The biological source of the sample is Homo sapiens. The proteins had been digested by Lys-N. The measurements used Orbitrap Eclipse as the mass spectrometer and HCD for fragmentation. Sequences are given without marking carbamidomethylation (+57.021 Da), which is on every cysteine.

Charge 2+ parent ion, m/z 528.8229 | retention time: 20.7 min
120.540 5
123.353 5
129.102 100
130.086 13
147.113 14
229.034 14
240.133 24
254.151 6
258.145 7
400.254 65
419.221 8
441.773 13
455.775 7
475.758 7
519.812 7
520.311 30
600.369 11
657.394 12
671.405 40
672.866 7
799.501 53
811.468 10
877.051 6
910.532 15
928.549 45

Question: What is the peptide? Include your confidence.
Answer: KEKASLPGVK
Estimated probability: 0.99

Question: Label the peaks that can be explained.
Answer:
- 129.10: y1-H2O+
- 130.09: y1-NH3+
- 147.11: y1+
- 240.13: b2-H2O+
- 254.15: internal-PGV
- 258.15: b2+
- 400.25: y4+
- 455.78: b9++
- 519.81: precursor-H2O++
- 520.31: precursor-NH3++
- 600.37: y6+
- 657.39: b6+
- 671.41: y7+
- 799.50: y8+
- 811.47: b8+
- 910.53: b9+
- 928.55: y9+